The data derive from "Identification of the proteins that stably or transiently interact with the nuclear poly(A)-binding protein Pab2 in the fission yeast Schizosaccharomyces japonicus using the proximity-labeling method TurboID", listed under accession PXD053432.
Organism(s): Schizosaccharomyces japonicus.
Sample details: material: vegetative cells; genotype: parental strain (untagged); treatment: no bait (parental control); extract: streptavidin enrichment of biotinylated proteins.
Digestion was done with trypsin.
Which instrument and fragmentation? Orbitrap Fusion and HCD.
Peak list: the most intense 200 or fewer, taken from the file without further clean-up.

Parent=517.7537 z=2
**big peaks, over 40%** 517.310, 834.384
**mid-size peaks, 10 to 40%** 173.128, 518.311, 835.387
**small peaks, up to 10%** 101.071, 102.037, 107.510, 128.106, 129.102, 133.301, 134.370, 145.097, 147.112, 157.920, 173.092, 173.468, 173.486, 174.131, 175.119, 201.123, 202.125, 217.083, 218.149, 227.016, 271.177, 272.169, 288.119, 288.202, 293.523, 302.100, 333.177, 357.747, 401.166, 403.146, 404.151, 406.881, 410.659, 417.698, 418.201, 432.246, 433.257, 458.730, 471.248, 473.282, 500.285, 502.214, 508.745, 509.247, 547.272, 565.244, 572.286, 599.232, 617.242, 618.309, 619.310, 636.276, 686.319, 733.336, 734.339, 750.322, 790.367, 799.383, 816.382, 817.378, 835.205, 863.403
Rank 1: TVTDADVDAK
Conf.: 0.99
Modifications: none; Monoisotopic mass: 1033.4928 Da; Precursor mass error: +0.1 ppm; Cleavages seen: 8 of 9; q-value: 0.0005; Protein match: Serpine1 like protein (oga1, B6K6P6); Position in protein: 179-188; Species: Schizosaccharomyces japonicus; Neutral mass: 1033.493 Da; Order taken from the database: T1-V2
What each peak is:
* 129.102 = y1-H2O
* 147.112 = y1
* 173.128 = a2
* 174.131 = a2 isotope
* 201.123 = b2
* 202.125 = b2 isotope
* 217.083 = int(TD)
* 218.149 = y2
* 288.119 = int(TDA)
* 302.100 = int(DAD)
* 333.177 = y3
* 401.166 = int(DADV)
* 403.146 = int(TDAD)
* 404.151 = int(TDAD) isotope
* 417.698 = y8++
* 432.246 = y4
* 508.745 = prec-H2O++
* 509.247 = prec-H2O++ isotope
* 547.272 = y5
* 618.309 = y6
* 619.310 = y6 isotope
* 733.336 = y7
* 734.339 = y7 isotope
* 834.384 = y8
* 835.387 = y8 isotope